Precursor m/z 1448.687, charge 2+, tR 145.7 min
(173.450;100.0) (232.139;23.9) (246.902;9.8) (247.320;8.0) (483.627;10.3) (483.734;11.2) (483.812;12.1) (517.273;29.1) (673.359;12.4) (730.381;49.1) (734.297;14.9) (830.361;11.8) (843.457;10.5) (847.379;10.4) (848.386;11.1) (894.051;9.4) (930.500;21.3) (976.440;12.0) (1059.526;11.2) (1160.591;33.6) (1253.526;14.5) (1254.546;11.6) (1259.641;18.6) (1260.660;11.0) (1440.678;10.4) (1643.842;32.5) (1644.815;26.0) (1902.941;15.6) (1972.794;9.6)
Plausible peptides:
* TPEYNELFSGDPTWVTESIGGVGIDGR [0.99]
Mods: none | Monoisotopic mass: 2895.3563 Da | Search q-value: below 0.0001 | From protein: Formate acetyltransferase (pflB, C0CSX4) | Order not fixed by the main ion series: T1-E6, S9-D11, P12-W14, G21-V22, G23-D25, G26-R27
Assignments: 232.14 [y2]; 517.27 [y5]; 673.36 [y7]; 730.38 [y8]; 734.30 [b6]; 830.36 [b7-NH3]; 843.46 [y9]; 847.38 [b7]; 848.39 [b7 isotope]; 930.50 [y10]; 976.44 [b8-H2O]; 1059.53 [y11]; 1160.59 [y12]; 1253.53 [b11]; 1259.64 [y13]; 1643.84 [y16]; 1902.94 [y19]

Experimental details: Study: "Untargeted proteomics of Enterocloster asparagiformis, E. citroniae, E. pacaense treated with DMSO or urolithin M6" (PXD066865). Conditions of this sample: material: cell lysate; treatment: vehicle (DMSO); time: 4 h. Digest: trypsin. Analysis was carried out on Orbitrap Fusion.